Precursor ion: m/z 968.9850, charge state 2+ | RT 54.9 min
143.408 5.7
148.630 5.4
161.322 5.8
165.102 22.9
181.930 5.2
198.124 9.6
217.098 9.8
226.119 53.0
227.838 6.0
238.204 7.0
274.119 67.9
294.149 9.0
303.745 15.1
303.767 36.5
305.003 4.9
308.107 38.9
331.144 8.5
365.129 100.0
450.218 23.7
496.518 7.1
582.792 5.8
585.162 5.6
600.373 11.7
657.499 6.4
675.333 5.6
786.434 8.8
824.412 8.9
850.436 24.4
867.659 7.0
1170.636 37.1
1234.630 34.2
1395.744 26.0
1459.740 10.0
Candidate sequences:
  FC(cam)GLPQPSTVGELGTVM(ox)K, 90%
Mods: carbamidomethylation on C2 and oxidation on M17; Calculated monoisotopic mass: 1935.9434 Da; Mass error: +6.2 ppm; Share of listed intensity explained: 49%; Cleavages seen: 6 of 17; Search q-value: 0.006; Source protein: Myeloperoxidase (MPO, F7BZ88); Protein positions: 579-596; Stretches of unproven order: F1-C2, P5-Q6, P7-V10, G11-V16, M17-K18
Fragment annotation:
ion	m/z
y2	294.149
y8	850.436
y12	1234.630
y14	1459.740
b2	308.107
b3	365.129
y6-CH4SO	600.373
y8-CH4SO	786.434
y12-CH4SO	1170.636
y14-CH4SO	1395.744
int(C(cam)GL)	331.144

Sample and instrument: Biological source: Equus caballus. Experimental condition: material: dental pulp of cheek tooth; extract: guanidine hydrochloride extract. The digesting enzyme was trypsin. The instrument was Q Exactive HF.